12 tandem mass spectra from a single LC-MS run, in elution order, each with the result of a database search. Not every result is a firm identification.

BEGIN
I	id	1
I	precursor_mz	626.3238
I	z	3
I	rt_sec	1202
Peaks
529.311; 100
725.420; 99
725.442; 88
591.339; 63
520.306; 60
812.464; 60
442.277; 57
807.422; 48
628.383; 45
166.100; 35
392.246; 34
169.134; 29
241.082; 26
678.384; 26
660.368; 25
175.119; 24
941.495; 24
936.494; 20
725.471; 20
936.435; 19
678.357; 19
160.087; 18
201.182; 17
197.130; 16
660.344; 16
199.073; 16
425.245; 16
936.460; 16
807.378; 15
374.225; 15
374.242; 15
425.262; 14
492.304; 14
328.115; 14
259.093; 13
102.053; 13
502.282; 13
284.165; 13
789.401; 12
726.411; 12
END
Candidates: no confident match

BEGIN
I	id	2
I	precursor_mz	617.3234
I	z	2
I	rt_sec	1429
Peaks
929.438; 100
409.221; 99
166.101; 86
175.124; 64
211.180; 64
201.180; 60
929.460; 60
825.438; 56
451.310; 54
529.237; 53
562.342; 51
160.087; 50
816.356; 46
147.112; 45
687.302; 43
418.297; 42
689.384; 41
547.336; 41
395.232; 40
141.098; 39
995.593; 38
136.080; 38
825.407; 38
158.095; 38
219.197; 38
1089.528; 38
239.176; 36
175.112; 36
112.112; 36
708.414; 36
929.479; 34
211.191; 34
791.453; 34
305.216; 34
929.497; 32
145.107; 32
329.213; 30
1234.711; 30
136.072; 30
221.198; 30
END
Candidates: not identified

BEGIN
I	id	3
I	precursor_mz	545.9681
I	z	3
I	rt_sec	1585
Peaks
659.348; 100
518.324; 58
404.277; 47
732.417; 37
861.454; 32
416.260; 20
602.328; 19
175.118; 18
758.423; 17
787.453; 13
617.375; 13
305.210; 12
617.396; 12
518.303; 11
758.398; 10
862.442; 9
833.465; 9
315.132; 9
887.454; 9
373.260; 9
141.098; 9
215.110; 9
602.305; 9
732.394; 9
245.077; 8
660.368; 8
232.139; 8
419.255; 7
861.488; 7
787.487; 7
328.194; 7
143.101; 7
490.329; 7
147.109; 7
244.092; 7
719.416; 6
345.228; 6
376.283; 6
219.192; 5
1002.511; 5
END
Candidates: no confident match

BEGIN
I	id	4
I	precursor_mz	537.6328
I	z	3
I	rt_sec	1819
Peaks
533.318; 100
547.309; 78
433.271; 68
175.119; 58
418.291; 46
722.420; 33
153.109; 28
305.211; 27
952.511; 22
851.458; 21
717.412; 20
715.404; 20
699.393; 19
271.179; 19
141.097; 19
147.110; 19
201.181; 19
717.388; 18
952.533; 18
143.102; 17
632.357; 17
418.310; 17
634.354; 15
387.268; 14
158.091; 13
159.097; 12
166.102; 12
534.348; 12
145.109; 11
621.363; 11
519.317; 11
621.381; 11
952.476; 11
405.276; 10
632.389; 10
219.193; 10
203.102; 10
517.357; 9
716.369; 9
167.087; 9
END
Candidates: no confident match

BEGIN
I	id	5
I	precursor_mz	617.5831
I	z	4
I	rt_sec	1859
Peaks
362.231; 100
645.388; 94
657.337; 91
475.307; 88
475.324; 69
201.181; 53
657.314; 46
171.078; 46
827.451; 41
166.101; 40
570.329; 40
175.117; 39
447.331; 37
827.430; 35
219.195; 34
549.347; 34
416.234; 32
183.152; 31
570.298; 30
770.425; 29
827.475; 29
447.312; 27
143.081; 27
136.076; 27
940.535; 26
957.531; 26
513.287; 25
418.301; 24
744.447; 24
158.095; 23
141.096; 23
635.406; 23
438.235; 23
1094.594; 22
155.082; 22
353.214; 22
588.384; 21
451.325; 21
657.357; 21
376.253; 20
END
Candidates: no confident match

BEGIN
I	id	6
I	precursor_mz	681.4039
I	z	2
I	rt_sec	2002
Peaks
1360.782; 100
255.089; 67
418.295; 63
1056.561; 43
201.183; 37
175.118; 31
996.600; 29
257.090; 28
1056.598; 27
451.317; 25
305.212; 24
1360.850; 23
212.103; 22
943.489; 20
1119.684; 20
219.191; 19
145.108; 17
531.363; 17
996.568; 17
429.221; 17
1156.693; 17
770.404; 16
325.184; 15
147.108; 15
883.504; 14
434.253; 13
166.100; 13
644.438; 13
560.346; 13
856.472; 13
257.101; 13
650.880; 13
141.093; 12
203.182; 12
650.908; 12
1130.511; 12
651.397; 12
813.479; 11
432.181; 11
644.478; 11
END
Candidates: not identified

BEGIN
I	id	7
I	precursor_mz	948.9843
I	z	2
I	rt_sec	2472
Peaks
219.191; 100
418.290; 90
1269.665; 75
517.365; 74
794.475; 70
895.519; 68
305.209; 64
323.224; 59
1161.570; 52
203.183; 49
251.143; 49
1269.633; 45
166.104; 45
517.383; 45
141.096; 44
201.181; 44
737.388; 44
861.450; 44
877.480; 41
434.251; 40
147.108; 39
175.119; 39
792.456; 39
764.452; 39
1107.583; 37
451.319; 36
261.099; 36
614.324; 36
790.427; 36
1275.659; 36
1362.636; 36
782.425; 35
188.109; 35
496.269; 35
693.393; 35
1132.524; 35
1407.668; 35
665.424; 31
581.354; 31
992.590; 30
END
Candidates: no reliable match

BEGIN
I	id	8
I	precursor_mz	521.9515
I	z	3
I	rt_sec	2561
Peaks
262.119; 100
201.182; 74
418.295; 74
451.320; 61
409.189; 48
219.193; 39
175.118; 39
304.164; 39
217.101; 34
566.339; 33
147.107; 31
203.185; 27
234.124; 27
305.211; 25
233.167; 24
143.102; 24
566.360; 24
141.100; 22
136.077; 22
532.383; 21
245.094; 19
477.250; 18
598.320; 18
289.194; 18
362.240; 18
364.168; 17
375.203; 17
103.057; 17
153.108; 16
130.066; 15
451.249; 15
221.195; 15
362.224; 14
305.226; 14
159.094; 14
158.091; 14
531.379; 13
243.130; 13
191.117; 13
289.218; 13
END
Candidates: no reliable match

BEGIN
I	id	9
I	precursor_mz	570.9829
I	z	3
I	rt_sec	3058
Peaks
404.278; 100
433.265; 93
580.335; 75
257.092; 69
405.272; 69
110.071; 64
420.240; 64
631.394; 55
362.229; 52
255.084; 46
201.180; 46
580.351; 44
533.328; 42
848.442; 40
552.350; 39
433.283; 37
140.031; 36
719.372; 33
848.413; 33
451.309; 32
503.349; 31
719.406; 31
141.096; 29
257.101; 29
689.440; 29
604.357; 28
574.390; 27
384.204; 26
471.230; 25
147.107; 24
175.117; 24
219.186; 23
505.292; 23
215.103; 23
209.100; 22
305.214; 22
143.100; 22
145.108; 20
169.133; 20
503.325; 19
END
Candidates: not identified

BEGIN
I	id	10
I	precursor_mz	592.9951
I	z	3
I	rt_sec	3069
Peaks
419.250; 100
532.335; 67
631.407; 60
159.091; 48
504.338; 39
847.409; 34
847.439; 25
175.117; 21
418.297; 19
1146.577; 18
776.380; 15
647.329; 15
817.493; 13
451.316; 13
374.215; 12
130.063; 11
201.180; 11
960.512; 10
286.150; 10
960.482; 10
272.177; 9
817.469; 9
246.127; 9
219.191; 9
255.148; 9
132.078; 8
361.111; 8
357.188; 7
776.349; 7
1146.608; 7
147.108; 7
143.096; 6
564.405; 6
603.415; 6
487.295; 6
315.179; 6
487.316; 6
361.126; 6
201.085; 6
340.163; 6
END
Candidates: unassigned

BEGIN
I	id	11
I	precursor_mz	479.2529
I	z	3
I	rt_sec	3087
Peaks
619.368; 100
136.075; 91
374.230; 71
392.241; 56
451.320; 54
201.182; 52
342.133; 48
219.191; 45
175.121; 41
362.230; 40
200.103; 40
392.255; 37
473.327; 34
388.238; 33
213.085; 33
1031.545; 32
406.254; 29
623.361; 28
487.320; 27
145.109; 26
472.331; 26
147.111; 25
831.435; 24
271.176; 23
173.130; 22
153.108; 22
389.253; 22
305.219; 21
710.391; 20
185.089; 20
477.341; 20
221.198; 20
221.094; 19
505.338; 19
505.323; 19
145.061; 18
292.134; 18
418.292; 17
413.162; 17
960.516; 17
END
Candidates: no confident match

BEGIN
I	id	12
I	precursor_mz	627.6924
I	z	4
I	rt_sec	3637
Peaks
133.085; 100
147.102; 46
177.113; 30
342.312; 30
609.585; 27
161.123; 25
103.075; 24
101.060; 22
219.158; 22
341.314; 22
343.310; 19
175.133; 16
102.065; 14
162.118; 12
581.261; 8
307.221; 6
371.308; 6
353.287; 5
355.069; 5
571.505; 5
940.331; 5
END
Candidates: unassigned

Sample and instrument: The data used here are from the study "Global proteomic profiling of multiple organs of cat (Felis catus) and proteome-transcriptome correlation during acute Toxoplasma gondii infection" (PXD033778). Sampled organism(s): Felis catus. Digestion of the proteins employed trypsin. For these measurements the instrument was TripleTOF 5600.